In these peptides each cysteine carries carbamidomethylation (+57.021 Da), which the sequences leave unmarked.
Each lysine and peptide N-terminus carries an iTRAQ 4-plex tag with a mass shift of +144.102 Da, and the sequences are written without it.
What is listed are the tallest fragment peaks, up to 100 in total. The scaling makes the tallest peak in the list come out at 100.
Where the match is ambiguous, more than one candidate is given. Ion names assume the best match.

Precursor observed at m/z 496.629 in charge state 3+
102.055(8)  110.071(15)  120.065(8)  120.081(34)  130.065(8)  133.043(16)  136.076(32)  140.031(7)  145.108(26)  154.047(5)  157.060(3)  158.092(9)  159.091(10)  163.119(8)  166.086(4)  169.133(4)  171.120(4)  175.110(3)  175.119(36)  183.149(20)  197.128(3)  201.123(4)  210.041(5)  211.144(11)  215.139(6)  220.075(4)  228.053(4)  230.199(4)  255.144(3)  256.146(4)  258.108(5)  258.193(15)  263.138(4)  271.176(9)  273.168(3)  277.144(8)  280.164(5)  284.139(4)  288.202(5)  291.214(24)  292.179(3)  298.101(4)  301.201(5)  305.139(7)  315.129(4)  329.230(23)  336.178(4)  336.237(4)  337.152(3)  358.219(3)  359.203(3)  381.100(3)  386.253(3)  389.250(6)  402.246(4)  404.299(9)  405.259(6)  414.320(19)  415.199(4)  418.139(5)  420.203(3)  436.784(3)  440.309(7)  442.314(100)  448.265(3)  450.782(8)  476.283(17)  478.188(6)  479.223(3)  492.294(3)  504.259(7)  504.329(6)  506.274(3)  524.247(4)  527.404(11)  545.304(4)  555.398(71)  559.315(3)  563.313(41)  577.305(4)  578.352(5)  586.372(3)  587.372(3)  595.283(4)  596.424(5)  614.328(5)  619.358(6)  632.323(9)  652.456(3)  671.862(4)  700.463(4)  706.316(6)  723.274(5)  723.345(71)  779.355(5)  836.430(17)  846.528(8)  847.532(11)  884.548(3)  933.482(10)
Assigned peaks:
* 175.119 = y1
* 288.202 = y2
* 389.250 = y3
* 476.283 = y4
* 563.313 = y5
* 723.345 = y6
* 836.430 = y7
* 933.482 = y8
* 258.193 = b1
* 329.230 = b2
* 442.314 = b3
* 555.398 = b4
* 652.456 = b5
* 158.092 = y1-NH3
* 271.176 = y2-NH3
* 545.304 = y5-H2O
* 706.316 = y6-NH3
* 230.199 = a1
* 414.320 = a3
* 527.404 = a4
* 183.149 = int LP-CO
* 197.128 = int TL-H2O
* 211.144 = int LP
* 215.139 = int TL
* 133.043 = imm. C(cam)
* 145.108 = cleaved tag
Rank 1: IALLPLCSSTLR
Confidence in the match: confident, 99%
Chemical formula: C63[13C]3H118N17[15N]O18S
Calculated mass: 1486.8663 Da
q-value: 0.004
From protein: Leucine-rich repeat-containing protein 71 (Lrrc71, Q9D3W5)
Species: Mus musculus
Measured neutral mass: 1486.865 Da
Termini: one end was not made by the enzyme

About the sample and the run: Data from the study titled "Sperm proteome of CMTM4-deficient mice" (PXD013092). The sample was obtained from Mus musculus. Sample details: material: sperm; itraq mix: Cmtm4 knockout and wild type. enzyme=trypsin. MS instrument: Q Exactive.